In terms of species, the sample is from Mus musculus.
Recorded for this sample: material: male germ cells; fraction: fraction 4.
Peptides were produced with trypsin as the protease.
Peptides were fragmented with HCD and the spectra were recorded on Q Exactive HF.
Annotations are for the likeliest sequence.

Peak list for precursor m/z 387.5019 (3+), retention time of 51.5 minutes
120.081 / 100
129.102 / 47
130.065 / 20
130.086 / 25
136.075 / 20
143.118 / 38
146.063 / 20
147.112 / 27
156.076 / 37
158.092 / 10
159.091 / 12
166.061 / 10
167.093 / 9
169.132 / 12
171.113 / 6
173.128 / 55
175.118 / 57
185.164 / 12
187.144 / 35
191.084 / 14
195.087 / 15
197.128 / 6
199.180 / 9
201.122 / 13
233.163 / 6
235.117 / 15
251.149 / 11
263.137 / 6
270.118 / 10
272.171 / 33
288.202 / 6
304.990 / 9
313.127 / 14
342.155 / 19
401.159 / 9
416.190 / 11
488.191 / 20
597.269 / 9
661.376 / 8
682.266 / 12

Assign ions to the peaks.
156.076 [y1 +H], 270.118 [y3 +GG], 401.159 [y4 +M], 488.191 [y5 +S], 313.127 [y6²⁺ +H], 682.266 [y7 +G], 195.087 [y2-H2O], 191.084 [a2], 342.155 [int FGH], 120.081 [immonium F]

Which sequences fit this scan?
- MSIFGHSMGGH | 0.99

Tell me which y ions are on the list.
y1, y3, y4, y5, y6 and y7.

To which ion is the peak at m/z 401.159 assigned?
The peak at m/z 401.159 comes from y4, that is, the last 4 residues (MGGH), charge 1+.

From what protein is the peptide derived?
S-formylglutathione hydrolase (Esd, Q9R0P3), residues 143 to 153.

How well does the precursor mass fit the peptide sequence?
A theoretical m/z of 387.5040 puts the error at -5.5 ppm.